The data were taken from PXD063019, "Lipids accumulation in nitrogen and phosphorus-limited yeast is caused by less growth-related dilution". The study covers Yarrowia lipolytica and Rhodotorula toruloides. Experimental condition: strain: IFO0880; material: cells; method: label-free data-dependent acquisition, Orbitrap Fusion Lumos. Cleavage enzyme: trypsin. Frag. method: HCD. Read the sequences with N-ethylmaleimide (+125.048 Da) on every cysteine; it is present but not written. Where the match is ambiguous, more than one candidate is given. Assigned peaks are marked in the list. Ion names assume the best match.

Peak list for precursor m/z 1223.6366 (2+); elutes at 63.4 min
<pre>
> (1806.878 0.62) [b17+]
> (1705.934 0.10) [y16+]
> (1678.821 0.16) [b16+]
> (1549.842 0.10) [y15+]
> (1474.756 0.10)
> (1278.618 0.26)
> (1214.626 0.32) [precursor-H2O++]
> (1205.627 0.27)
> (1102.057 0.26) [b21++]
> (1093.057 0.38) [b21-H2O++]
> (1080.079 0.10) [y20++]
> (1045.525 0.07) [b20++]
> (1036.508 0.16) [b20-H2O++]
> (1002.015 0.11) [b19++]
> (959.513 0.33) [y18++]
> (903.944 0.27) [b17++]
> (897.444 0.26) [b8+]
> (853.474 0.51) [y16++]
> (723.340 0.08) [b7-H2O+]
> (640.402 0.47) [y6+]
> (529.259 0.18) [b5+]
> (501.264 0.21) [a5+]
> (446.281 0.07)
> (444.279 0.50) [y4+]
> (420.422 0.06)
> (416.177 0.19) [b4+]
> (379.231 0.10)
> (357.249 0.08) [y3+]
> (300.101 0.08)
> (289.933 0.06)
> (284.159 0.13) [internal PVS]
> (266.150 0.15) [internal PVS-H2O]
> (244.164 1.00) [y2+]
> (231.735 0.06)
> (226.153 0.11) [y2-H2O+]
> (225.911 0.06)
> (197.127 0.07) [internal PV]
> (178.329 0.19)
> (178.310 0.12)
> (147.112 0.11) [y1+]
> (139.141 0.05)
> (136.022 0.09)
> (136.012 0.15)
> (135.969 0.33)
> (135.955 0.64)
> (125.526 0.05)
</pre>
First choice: ASEQIPDRPGPVGSTWQPVSLPK
ID confidence: 99%
Mods: none | Calculated monoisotopic mass: 2445.2652 Da | Error: -2.7 ppm | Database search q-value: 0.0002 | Neutral mass: 2445.259 Da | Order not fixed by the main ion series: A1-E3, P6-D7, P9-W16, P18-V19